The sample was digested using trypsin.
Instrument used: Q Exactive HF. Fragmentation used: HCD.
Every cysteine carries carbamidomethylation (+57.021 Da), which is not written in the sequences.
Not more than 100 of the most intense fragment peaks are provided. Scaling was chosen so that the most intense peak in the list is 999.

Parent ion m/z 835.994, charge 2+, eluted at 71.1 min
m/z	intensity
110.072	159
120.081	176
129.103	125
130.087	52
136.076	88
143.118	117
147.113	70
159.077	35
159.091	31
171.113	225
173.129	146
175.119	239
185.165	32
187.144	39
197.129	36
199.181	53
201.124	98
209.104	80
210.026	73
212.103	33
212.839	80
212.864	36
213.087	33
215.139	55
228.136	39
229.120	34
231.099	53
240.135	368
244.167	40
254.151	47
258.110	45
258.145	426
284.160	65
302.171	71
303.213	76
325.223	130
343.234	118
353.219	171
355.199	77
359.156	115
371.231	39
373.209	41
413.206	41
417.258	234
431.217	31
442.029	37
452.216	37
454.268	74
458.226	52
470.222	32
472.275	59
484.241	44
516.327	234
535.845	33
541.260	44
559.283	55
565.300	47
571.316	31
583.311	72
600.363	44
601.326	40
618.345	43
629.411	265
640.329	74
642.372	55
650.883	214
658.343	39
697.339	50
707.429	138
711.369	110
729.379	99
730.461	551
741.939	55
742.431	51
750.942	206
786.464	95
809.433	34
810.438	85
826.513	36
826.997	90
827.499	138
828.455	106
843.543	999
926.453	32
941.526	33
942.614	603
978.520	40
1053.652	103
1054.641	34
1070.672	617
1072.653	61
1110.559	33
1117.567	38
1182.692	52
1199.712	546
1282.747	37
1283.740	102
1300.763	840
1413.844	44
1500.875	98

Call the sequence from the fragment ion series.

The neutral mass calculated from the precursor m/z 835.994 and charge 2+ is 1669.973 Da.

Here is the y series, read from the C-terminus and starting from water plus a proton (19.018):
y1 175.119: +156.101 = R
y2 303.213: +128.094 = K
y3 417.258: +114.045 = N
y4 516.327: +99.069 = V
y5 629.411: +113.084 = L/I
y6 730.461: +101.050 = T
y7 843.543: +113.082 = L/I
y8 942.614: +99.071 = V
y9 1070.672: +128.058 = Q
y10 1199.712: +129.040 = E
y11 1300.763: +101.051 = T
y12 1413.844: +113.081 = L/I
y13 1500.875: +87.031 = S
Final y -> MH+: 170.11 = perhaps A + V, or G + L/I (order unknown)

From the N-terminus, the b series, with one proton (1.007) as its origin:
b2 171.113: +170.106 = perhaps A + V, or G + L/I (order unknown)
b3 258.145: +87.032 = S
b4 371.231: +113.086 = L/I
b5 472.275: +101.044 = T
b6 601.326: +129.051 = E
b7 729.379: +128.053 = Q
b8 828.455: +99.076 = V
b9 941.526: +113.071 = L/I

Together the steps give {170.106}SLTEQVLTLVNKR, with each open stretch written as its mass. Each L may be isoleucine.

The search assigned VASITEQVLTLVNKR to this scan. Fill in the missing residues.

VA accounts for the 170.106 gap (calc. 170.106).
The peptide's calculated mass is 1669.973 Da.

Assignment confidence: 0.99
Ion assignments:
143.118 → a2
159.077 → internal-AS
171.113 → b2
173.129 → internal-SI-CO
175.119 → y1
187.144 → internal-IT-CO
197.129 → internal-IT-H2O
201.124 → internal-SI
213.087 → internal-TE-H2O
215.139 → internal-IT
228.136 → internal-QV
231.099 → internal-TE
240.135 → b3-H2O
258.110 → internal-EQ
258.145 → b3
284.160 → internal-SIT-H2O
302.171 → internal-SIT
303.213 → y2
343.234 → a4
353.219 → b4-H2O
359.156 → internal-TEQ
371.231 → b4
373.209 → internal-ASIT
417.258 → y3
431.217 → internal-SITE
454.268 → b5-H2O
458.226 → internal-TEQV
472.275 → b5
516.327 → y4
535.845 → y9++
583.311 → b6-H2O
600.363 → y10++
601.326 → b6
629.411 → y5
642.372 → y11-NH3++
650.883 → y11++
707.429 → y12++
711.369 → b7-H2O
729.379 → b7
730.461 → y6
741.939 → y13-H2O++
742.431 → y13-NH3++
750.942 → y13++
786.464 → y14++
810.438 → b8-H2O
826.513 → y7-NH3
826.997 → precursor-H2O++
827.499 → precursor-H2O++ M+1
828.455 → b8
843.543 → y7
941.526 → b9
942.614 → y8
1053.652 → y9-NH3
1070.672 → y9
1182.692 → y10-NH3
1199.712 → y10
1282.747 → y11-H2O
1283.740 → y11-NH3
1300.763 → y11
1413.844 → y12
1500.875 → y13